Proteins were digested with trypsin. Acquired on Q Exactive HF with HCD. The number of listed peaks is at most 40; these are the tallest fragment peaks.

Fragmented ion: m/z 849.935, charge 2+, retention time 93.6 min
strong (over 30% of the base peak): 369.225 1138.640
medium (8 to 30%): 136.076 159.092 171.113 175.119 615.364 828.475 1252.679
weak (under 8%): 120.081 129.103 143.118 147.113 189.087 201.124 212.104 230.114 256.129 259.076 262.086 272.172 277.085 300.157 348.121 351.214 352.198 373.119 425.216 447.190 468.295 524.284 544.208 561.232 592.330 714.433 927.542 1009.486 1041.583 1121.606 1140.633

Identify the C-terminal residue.
Residue: arginine (R).

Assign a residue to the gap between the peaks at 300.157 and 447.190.
That is a gap of 147.033, so it matches methionine (M) with oxidation (residue mass 147.035).

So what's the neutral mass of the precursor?
Take the m/z, subtract 1.00728, multiply what remains by 2, and you get 1697.855 Da.

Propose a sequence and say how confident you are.
VAEM[Oxidation]NPNVNVFVPPR (firm)

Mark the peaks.
y1 175.119, y2 272.172, y3 369.225, y4 468.295, y5 615.364, y6 714.433, y7 828.475, y8 927.542, y9 1041.583, y10 1138.640, y11 1252.679, b2 171.113, b3 300.157, b4 447.190, b5 561.232, y3-H2O 351.214, y3-NH3 352.198, y10-NH3 1121.606, b5-NH3 544.208, a2 143.118, int NP 212.104, int EM[Oxidation]-H2O 259.076, int M[Oxidation]N 262.086, int EM[Oxidation] 277.085, int AEM[Oxidation] 348.121, int NPNV 425.216, int PNVNV 524.284, imm F 120.081